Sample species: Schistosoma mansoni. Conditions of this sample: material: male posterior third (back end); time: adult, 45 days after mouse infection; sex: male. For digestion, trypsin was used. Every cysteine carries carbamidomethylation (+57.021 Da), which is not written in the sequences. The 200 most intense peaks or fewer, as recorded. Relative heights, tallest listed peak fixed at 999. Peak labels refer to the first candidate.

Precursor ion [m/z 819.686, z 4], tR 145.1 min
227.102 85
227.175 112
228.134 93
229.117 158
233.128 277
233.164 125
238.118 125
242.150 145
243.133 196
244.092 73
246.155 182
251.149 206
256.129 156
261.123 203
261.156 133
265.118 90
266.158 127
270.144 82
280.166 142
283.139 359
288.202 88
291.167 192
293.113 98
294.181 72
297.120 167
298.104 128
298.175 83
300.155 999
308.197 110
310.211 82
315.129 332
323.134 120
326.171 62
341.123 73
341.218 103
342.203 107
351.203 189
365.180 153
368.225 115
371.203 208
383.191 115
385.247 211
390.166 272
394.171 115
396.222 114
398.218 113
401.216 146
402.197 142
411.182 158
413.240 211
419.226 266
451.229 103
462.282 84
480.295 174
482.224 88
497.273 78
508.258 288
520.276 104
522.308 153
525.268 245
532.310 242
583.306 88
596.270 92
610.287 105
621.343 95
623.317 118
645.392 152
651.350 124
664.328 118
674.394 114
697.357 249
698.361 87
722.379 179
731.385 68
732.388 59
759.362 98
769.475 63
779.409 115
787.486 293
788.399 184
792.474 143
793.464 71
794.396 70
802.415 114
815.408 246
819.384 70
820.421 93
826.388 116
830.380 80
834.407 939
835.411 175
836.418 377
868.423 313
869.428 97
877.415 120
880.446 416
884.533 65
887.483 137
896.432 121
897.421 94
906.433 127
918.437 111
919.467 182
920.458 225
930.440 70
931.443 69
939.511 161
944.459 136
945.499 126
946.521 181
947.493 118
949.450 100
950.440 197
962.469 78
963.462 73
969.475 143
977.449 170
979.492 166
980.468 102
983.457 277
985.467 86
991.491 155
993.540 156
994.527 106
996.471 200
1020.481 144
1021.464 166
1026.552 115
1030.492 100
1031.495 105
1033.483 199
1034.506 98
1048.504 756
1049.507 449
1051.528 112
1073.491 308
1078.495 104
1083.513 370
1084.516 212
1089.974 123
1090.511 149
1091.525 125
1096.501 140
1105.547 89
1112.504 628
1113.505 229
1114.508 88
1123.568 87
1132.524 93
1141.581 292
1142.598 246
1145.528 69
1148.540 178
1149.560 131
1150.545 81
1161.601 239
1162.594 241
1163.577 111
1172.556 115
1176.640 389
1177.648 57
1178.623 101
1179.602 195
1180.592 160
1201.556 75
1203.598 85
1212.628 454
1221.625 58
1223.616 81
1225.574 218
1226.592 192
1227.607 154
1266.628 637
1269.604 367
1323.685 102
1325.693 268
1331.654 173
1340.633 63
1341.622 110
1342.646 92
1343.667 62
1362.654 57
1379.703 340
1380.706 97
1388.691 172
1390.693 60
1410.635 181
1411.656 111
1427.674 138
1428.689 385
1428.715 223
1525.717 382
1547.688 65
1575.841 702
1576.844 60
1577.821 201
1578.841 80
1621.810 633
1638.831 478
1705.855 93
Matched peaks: 371.203: y(3) +HSK | 508.258: y(4) +H | 621.343: y(5) +L | 880.446: y(7) +MQ | 993.540: y(8) +I | 497.273: y(8)^2 | 1179.602: y(10) +GE | 1266.628: y(11) +S | 1379.703: y(12) +I | 1575.841: y(14) +PV | 266.158: b(2) +KH | 480.295: b(4) +TL | 674.394: b(6) +PP | 787.486: b(7) +L | 884.533: b(8) +P | 1176.640: b(10) +YE | 731.385: y(6)-H2O | 1105.547: y(9)-NH3 | 1161.601: y(10)-H2O | 779.409: y(14)-H2O^2 | 462.282: b(4)-H2O | 280.166: b(5)-H2O^2 | 769.475: b(7)-H2O | 385.247: b(7)-H2O^2 | 732.388: y(6)-H2O M+1 | 1162.594: y(10)-H2O M+1 | 1177.648: b(10) M+1 | 1380.706: y(12) M+1 | 1576.844: y(14) M+1
Peptide: KHTLPPLPYEPNALEPVISGEIMQLHHSK
Reliability: high, 90%
PTMs: none
Elemental formula: C149H235N39O42S
Bond coverage: 15 of 28
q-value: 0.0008
From protein: Superoxide dismutase (G4VSQ5)
Protein positions: 20-48
Stretches of unproven order: K1-H2, T3-L4, Y9-E10, P11-E15, P16-V17, G20-E21, M23-Q24, H27-K29